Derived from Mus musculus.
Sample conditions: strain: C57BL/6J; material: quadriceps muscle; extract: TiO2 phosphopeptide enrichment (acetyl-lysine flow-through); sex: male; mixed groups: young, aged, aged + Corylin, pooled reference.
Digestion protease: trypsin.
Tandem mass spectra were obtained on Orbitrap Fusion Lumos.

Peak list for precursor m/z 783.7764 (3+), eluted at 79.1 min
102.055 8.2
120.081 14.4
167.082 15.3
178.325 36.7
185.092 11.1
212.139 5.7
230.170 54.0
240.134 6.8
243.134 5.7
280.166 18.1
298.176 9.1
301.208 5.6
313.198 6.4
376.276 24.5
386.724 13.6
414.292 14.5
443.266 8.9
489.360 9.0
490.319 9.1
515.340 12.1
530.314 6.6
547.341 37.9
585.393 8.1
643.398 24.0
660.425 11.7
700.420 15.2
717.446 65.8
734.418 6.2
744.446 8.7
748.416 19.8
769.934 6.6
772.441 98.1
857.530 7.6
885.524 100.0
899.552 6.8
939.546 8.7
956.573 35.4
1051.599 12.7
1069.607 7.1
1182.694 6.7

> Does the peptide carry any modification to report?
Modified: yes (a TMT 6/10/11-plex tag on the N-terminus, phosphorylation on S12 and a TMT 6/10/11-plex tag on K17).

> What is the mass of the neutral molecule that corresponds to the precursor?
Evaluating 3 × (m/z − 1.00728) gives 2348.307 Da.

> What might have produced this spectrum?
[TMT6plex]-AITQELPSLLGS[Phospho]IGLGK[TMT6plex]N
Probability: 99%

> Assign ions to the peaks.
E immonium 102.055
internal-PS-H2O 167.082
internal-PS 185.092
tag ion 230.170
internal-EL 243.134
internal-LPS-H2O 280.166
internal-LPS 298.176
b(1) 301.208
b(2) 414.292
y(2) 490.319
b(3) 515.340
y(3)-NH3 530.314
y(3) 547.341
internal-GLGK[TMT6plex] 585.393
b(4) 643.398
y(4) 660.425
y(5)-NH3 700.420
y(5) 717.446
a(5) 744.446
b(5) 772.441
a(6) 857.530
b(6) 885.524
y(7)-H3PO4 899.552
y(8)-H3PO4 956.573
b(8)-H2O 1051.599
b(8) 1069.607
b(9) 1182.694